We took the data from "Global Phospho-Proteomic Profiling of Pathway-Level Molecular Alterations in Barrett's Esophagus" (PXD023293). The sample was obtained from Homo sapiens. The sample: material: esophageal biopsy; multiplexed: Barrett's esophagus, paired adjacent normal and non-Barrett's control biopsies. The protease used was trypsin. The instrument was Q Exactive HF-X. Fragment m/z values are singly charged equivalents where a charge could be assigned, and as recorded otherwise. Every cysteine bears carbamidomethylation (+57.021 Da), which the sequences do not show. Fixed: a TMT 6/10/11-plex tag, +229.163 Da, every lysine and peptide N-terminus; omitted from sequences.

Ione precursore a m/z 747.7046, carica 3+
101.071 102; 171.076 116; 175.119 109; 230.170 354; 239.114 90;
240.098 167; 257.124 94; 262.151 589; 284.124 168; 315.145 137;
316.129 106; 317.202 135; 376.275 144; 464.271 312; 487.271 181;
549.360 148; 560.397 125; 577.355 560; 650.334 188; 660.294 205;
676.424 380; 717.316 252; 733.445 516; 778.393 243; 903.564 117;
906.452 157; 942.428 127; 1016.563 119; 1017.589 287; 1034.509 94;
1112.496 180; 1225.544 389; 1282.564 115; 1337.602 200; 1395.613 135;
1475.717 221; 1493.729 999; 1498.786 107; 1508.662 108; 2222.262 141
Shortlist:
* SFIVGP(+15.99)P(+15.99)GP(+15.99)P(+15.99)GPQGP(+15.99)P(+15.99)GDSR [75%]
* something unlisted [25%]
Neutral mass: 2240.092 Da
Interpreted peaks:
- 262.151: y2
- 577.355: b3
- 733.445: b5
- 1225.544: y12
- 676.424: b4
- 230.170: whole tag
- 464.271: b2
- 717.316: y7
- 660.294: y6
- 1112.496: y11
- 284.124: internal GP(+15.99)P(+15.99)
- 549.360: a3
- 1395.613: y14
- 317.202: b1
- 942.428: y9
- 1016.563: b8
- 171.076: internal GP(+15.99)
- 1282.564: y13
- 175.119: y1
- 1508.662: y15
- 101.071: imm. Q